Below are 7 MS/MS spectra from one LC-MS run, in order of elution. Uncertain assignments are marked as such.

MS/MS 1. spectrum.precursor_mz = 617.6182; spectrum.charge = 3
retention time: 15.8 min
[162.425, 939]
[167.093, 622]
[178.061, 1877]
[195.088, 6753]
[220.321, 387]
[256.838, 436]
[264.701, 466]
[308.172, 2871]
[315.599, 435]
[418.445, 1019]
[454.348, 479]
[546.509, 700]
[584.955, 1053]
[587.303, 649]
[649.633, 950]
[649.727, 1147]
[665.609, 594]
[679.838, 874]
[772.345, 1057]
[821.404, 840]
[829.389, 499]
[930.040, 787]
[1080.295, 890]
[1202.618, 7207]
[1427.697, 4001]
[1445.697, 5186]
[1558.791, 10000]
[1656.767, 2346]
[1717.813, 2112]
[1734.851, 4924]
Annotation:
  821.40 y7
  1202.62 y10
  772.35 y13^2+
  1656.77 y14
  195.09 b2
  308.17 b3
  679.84 y12-98^2+
  1445.70 y13-98
  1558.79 y14-98
  167.09 a2
  584.96 parent-98^3+
Sequence: GHLSSS(ph)PQRPHHSSTR
Confidence: moderate
Lower-ranked matches: GHLSS(ph)SPQRPHHSSTR [very low]

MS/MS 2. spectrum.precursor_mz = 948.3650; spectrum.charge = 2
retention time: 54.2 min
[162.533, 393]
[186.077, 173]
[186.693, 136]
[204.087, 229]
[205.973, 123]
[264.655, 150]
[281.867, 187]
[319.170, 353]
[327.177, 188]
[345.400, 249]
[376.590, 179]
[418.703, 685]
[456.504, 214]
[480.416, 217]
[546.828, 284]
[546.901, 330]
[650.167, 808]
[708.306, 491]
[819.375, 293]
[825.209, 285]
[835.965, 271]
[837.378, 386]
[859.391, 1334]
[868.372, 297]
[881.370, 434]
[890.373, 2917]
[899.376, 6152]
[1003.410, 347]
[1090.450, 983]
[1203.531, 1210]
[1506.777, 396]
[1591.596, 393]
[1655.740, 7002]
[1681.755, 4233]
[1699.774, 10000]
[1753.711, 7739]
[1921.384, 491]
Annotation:
  319.17 y3
  1003.41 y9
  1090.45 y10
  1203.53 y11
  327.18 b3-98
  708.31 b6-98
  899.38 parent-98^2+
Sequence: S(ph)RTTS(ph)LSSSYSMEGSR
Confidence: low
Lower-ranked matches: SRT(ph)TS(ph)LSSSYSMEGSR [very low]; S(ph)RTT(ph)SLSSSYSMEGSR [very low]

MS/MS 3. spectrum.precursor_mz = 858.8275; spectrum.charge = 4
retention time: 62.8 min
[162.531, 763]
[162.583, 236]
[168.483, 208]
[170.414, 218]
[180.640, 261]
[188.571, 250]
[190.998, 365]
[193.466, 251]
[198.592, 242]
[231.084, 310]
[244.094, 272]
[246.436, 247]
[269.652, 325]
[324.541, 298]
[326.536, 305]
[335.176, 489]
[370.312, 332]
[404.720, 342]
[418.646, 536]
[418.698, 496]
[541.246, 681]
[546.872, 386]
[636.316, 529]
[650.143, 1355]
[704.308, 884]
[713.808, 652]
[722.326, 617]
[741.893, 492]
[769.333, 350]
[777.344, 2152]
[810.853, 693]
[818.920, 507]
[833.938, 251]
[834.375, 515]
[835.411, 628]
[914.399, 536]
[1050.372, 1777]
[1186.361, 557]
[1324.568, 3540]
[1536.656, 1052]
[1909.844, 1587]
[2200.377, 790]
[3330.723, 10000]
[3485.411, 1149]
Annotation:
  335.18 y3
  636.32 b6
  835.41 b8
  541.25 b10^2+
  1324.57 b12
  777.34 b14^2+
  1909.84 b17
  1050.37 y10-98
  704.31 b13-18^2+
  1536.66 b14-17
Sequence: RVDGHAAQMDQDTQLQDMDEGS(ph)DDEDDGMK
Confidence: high
Elemental formula: C129H203N40O62PS3 | Calculated mass: 3431.2861 Da | Intensity explained: 35%

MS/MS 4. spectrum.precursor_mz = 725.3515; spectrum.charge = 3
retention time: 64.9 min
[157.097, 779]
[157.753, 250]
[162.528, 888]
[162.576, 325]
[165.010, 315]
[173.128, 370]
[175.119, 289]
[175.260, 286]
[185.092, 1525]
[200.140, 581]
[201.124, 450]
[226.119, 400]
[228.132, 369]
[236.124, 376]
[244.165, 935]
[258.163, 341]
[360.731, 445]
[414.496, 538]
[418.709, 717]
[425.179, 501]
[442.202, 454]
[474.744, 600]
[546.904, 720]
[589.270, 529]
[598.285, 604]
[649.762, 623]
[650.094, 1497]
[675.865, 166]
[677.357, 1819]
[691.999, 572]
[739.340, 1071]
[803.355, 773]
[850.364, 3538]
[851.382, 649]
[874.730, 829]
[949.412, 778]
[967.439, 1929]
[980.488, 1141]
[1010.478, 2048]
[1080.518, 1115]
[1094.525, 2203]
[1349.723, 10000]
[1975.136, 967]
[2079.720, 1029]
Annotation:
  244.17 y2
  425.18 y3
  739.34 y6
  980.49 y8
  1094.53 y9
  185.09 b2
  967.44 b9
  1080.52 b10
  850.36 y7-17
  589.27 b11-17^2+
  157.10 a2
Sequence: SPPPKEDESLNIQNSLT(ph)PK
Confidence: high
Elemental formula: C90H149N24O36P | Calculated mass: 2173.0304 Da | Intensity explained: 33%

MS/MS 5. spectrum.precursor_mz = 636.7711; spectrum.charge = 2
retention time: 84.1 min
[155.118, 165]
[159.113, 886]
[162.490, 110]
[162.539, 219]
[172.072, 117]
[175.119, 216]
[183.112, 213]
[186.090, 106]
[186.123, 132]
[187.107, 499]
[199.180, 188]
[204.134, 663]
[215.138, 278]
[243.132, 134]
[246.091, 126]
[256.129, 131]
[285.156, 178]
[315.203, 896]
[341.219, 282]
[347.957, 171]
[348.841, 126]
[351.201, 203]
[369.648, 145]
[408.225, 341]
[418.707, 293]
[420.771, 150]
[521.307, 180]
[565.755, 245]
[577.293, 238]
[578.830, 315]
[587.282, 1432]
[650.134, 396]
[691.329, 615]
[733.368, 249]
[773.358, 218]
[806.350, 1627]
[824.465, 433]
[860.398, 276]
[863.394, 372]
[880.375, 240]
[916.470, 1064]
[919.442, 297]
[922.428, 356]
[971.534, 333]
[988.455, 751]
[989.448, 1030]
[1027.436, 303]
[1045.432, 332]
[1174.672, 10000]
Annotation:
  315.20 y3
  691.33 y6
  806.35 y7
  919.44 y8
  187.11 b2
  988.46 y9-98
  256.13 b3-98
  159.11 a2
Sequence: SVS(ph)LDMNMPAK
Confidence: high
Elemental formula: C49H86N13O20PS2 | Calculated mass: 1271.5291 Da | Intensity explained: 20%

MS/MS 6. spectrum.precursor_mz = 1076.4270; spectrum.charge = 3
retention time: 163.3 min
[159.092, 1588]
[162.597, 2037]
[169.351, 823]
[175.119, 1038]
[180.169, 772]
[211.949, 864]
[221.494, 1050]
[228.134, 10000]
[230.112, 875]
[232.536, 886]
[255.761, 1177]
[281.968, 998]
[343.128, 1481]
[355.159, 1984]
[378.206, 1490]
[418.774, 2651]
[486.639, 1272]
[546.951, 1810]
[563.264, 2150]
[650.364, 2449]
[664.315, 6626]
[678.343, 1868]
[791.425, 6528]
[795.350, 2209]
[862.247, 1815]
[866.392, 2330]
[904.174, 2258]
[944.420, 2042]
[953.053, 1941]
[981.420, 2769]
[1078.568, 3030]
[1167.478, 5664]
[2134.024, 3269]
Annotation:
  563.26 y5
  664.32 y6
  795.35 y7
  866.39 y8
  981.42 y9
  1167.48 y11
  228.13 b2
Sequence: INVPETMNEFLDMS(ph)DDEGEDAMTGETEK
Confidence: low
Lower-ranked matches: INVPET(ph)MNEFLDMSDDEGEDAMTGETEK [low]

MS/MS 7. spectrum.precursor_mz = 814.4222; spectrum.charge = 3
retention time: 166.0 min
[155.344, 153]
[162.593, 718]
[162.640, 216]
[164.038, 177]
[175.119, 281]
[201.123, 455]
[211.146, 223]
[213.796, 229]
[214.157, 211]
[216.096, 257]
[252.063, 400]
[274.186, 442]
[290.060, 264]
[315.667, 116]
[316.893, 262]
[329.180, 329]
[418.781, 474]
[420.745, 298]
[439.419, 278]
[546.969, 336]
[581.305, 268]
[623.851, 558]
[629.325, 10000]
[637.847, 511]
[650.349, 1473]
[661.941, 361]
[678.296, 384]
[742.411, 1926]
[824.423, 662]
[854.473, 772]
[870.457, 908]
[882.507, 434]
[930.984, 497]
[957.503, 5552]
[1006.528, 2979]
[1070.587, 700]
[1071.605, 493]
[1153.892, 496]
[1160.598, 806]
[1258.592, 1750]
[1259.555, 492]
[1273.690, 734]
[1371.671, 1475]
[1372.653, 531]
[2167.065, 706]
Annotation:
  175.12 y1
  274.19 y2
  629.33 y5
  742.41 y6
  957.50 y8
  1070.59 y9
  930.98 y16^2+
  824.42 b7
  1258.59 b11
  1371.67 b12
  1006.53 b9-98
  1160.60 b11-98
  1273.69 b12-98
  201.12 int. LS
  211.15 int. IP
  216.10 int. SQ
  329.18 int. QLS
Sequence: (pyro)-QLDQLSRLS(ph)PGLLSQIPEEVR
Confidence: very high
Elemental formula: C103H174N29O37P | Calculated mass: 2440.2363 Da | Intensity explained: 70%

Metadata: The sample comes from Carassius carassius. Sample details: material: brain; extract: phosphopeptides (TiO2 enrichment). Enzymatic digestion was performed using trypsin. Run on Q Exactive.